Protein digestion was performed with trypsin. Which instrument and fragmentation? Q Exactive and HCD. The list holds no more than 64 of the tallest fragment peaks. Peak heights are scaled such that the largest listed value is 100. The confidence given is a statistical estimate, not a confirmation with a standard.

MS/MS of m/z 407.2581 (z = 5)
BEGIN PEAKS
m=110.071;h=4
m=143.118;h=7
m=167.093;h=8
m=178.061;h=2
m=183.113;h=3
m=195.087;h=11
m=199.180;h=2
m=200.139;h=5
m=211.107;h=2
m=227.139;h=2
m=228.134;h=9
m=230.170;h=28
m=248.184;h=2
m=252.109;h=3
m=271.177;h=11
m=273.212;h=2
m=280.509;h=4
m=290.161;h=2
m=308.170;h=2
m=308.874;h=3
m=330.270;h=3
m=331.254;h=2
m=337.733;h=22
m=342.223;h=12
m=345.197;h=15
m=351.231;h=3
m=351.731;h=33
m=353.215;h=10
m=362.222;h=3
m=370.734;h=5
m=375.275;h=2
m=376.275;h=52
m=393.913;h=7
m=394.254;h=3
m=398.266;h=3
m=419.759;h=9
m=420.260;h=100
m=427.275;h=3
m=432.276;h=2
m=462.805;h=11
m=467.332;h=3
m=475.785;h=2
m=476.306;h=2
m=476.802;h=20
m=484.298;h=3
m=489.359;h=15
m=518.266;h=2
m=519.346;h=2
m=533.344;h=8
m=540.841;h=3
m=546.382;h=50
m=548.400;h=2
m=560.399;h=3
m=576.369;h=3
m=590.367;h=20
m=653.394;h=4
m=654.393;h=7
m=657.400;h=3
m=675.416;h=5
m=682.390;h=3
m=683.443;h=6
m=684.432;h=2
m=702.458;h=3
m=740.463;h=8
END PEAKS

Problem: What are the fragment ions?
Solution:
mz,ion
376.28,y1 +K[+229.1629]
489.36,y2 +I
546.38,y3 +G
683.44,y4 +H
342.22,y4++
740.46,y5 +G
370.73,y5++
427.28,y6++ +L
484.30,y7++ +N
540.84,y8++ +L
345.20,b1 +[+229.1629]-D
702.46,b2 +K[+229.1629]
351.73,b2++
420.26,b3++ +H
280.51,b3+++
476.80,b4++ +I
533.34,b5++ +L
590.37,b6++ +N
393.91,b6+++
675.42,b8++ +LG
362.22,y5-NH3++
475.79,y7-NH3++
657.40,y10-NH3++
167.09,internal GH-CO
195.09,internal GH
200.14,internal LN-CO
228.13,internal LN
252.11,internal GHG
308.17,internal LGH
110.07,imm. H
230.17,intact tag

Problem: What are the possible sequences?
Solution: [+229.1629]-DK[+229.1629]HILNLGHGIK[+229.1629]
Probability correct: 0.99

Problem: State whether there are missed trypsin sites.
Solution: 1 found, after K2.

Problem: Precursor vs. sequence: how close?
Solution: m/z (calc) = 407.2585; error = -1.0 ppm.

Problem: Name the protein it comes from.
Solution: Uroporphyrinogen decarboxylase 2, chloroplastic (HEME2, O22886), residues 363 to 374 (other genes whose proteins hold it: 3).